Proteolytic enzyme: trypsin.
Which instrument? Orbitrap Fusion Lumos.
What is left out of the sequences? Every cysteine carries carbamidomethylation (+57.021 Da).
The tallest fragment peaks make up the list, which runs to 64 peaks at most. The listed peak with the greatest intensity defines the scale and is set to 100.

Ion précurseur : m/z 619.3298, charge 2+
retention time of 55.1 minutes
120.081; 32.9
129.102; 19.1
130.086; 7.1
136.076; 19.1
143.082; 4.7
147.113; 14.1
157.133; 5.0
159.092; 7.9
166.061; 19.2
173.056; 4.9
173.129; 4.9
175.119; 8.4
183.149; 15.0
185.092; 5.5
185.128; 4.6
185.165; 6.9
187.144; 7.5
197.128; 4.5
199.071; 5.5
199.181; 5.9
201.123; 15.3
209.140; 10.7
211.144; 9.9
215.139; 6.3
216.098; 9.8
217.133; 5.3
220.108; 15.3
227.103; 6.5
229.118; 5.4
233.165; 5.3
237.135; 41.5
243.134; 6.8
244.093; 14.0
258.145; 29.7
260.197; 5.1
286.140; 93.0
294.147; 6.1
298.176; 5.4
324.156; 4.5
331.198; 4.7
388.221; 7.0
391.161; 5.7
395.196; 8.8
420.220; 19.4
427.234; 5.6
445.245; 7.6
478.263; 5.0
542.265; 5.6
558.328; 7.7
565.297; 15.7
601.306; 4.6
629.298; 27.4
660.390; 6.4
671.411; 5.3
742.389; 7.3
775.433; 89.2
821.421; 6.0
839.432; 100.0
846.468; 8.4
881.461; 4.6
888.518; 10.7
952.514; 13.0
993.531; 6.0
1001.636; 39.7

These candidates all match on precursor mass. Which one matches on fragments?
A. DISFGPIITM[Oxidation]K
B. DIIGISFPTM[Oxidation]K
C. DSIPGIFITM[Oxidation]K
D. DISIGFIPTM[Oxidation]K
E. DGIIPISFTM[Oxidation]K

Candidate E. In terms of matched b and y ions, the counts are 6 for A, 6 for B, 3 for C, 4 for D and 10 for E.

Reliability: secure
Fragment ions: [(147.113, "y1+"), (294.147, "y2+"), (395.196, "y3+"), (542.265, "y4+"), (629.298, "y5+"), (839.432, "y7+"), (420.220, "y7++"), (952.514, "y8+"), (173.056, "b2+"), (286.140, "b3+"), (129.102, "y1-H2O+"), (130.086, "y1-NH3+"), (331.198, "y3-CH4SO+"), (565.297, "y5-CH4SO+"), (775.433, "y7-CH4SO+"), (821.421, "y7-H2O+"), (388.221, "y7-CH4SO++"), (888.518, "y8-CH4SO+"), (478.263, "b5-H2O+"), (258.145, "a3+"), (173.129, "internal IS-CO"), (183.149, "internal IP-CO"), (201.123, "internal IS"), (211.144, "internal IP"), (298.176, "internal PIS"), (445.245, "internal PISF"), (120.081, "imm F")]